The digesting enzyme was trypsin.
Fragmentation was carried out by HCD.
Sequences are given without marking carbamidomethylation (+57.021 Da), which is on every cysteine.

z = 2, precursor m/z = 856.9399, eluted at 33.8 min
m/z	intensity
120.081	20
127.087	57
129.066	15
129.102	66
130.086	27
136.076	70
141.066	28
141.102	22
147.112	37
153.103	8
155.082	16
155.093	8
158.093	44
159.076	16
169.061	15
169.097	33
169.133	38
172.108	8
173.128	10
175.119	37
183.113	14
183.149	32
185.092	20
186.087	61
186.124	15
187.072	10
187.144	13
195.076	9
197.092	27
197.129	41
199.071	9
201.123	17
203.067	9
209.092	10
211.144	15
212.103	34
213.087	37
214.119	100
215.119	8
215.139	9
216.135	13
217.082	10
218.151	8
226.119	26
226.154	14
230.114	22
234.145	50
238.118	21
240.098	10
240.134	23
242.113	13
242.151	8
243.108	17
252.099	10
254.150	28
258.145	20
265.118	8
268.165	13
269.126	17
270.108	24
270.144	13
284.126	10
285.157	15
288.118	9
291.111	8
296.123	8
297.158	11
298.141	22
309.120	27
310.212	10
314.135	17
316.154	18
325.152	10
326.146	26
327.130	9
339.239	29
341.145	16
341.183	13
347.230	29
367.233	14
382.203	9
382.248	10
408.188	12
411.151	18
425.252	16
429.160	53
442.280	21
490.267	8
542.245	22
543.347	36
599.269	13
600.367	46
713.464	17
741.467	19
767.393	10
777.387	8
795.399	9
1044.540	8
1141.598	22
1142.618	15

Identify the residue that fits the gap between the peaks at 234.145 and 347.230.
It works out to 113.085, which fits leucine or isoleucine (L/I) (residue mass 113.084).

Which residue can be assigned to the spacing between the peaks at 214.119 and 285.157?
Observed difference: 71.038. Matching residue: alanine (A). Residue mass: 71.037.

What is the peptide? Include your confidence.
VNAGTEPDTDLGPVISK [secure, 99%]

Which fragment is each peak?
- y1-18, 129.102
- y1-17, 130.086
- y1, 147.112
- a2, 186.124
- b2-17, 197.092
- AGT-18 internal, 212.103
- b2, 214.119
- y2-18, 216.135
- AGT internal, 230.114
- y2, 234.145
- NAG internal, 243.108
- GPV internal, 254.150
- LGP internal, 268.165
- GTE-18 internal, 270.108
- b3, 285.157
- GTE internal, 288.118
- PDT-18 internal, 296.123
- PVI internal, 310.212
- PDT internal, 314.135
- b4-17, 325.152
- y3, 347.230
- LGPV internal, 367.233
- PDTD internal, 429.160
- PDTDL internal, 542.245
- y5, 543.347
- PDTDLG internal, 599.269
- y6, 600.367
- y7, 713.464
- y10, 1044.540
- y11, 1141.598

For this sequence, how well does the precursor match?
The computed m/z is 856.9387; the error is therefore +1.4 ppm.

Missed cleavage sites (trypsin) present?
None.